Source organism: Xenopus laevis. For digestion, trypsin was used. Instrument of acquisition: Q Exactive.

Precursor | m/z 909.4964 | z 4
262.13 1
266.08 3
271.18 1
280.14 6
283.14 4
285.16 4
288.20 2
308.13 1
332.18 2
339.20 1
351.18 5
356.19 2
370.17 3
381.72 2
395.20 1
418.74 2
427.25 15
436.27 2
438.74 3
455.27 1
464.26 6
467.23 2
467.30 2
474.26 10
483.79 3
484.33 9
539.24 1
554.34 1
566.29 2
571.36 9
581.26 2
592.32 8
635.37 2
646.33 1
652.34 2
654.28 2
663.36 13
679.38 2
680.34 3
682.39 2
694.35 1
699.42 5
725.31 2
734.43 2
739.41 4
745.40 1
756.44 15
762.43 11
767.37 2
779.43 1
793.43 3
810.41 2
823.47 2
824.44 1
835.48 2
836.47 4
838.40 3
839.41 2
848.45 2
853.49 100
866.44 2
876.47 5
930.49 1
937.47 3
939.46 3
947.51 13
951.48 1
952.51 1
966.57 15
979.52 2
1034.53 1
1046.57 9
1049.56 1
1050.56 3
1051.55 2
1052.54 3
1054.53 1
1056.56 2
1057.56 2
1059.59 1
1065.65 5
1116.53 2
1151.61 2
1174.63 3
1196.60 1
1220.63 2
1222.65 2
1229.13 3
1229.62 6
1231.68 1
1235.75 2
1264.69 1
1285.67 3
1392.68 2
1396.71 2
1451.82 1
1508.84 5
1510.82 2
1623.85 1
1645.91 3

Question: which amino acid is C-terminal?
R, that is, arginine.

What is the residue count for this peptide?
Number of residues: 37.

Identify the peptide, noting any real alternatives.
AHAALQAVNAVQSSGLTLASVHGSEGLVLPGQSPVLR
Match confidence: very high
Next best: nothing close

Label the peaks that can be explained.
[(288.20, "y2"), (484.33, "y4"), (571.36, "y5"), (699.42, "y6"), (756.44, "y7"), (853.49, "y8"), (427.25, "y8++"), (966.57, "y9"), (483.79, "y9++"), (1065.65, "y10"), (1235.75, "y12"), (1451.82, "y14"), (1508.84, "y15"), (1645.91, "y16"), (280.14, "b3"), (351.18, "b4"), (464.26, "b5"), (592.32, "b6"), (663.36, "b7"), (332.18, "b7++"), (762.43, "b8"), (381.72, "b8++"), (876.47, "b9"), (438.74, "b9++"), (947.51, "b10"), (474.26, "b10++"), (1046.57, "b11"), (1174.63, "b12"), (1229.13, "b26++"), (1285.67, "b27++"), (979.52, "b31+++"), (271.18, "y2-NH3"), (467.30, "y4-NH3"), (682.39, "y6-NH3"), (739.41, "y7-NH3"), (835.48, "y8-H2O"), (836.47, "y8-NH3"), (418.74, "y8-NH3++"), (1222.65, "y25-NH3++"), (262.13, "b3-H2O"), (646.33, "b7-NH3"), (745.40, "b8-NH3"), (694.35, "b15-H2O++"), (436.27, "a5"), (734.43, "a8"), (283.14, "PGQ internal"), (285.16, "AVN internal"), (356.19, "AVNA internal"), (370.17, "PGQS internal"), (467.23, "PGQSP internal"), (566.29, "PGQSPV internal")]

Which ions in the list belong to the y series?
y2, y4, y5, y6, y7, y8, y9, y10, y12, y14, y15 and y16.